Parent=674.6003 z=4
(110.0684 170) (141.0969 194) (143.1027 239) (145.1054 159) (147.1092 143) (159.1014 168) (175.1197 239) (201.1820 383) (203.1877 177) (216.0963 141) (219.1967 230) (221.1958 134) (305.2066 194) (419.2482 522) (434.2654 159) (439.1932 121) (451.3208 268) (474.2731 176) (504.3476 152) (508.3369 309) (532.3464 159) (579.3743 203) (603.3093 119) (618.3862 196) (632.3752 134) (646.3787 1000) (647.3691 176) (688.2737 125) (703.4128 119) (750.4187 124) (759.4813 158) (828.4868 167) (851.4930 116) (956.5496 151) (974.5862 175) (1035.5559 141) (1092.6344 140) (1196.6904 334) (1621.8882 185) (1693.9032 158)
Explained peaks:
ion	m/z
internal-SQ	216.0963
b1	419.2482
y1	451.3208
a2	504.3476
y2	508.3369
b2	532.3464
y3	579.3743
a3	618.3862
b3	646.3787
b4	759.4813
b5-H2O	828.4868
y6	851.4930
b6-H2O	956.5496
y8	1035.5559
Call: [iTRAQ8plex]-NLNISQPSGSQDDPSTGNAGK[iTRAQ8plex] (confidence 0.90)
PTMs: an iTRAQ 8-plex tag on the N-terminus and an iTRAQ 8-plex tag on K21; Monoisotopic mass: 2694.3670 Da; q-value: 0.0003; Precursor neutral mass: 2694.372 Da; Order not fixed by the main ion series: S5-D13, P14-S15, T16-N18

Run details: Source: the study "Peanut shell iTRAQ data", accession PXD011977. Sample: Arachis hypogaea. Recorded for this sample: run type: fraction series; material: shell; extract: high-pH reversed-phase peptide fraction; itraq channels: mixed treatment conditions. Proteins were digested with trypsin. The instrument used was TripleTOF 5600.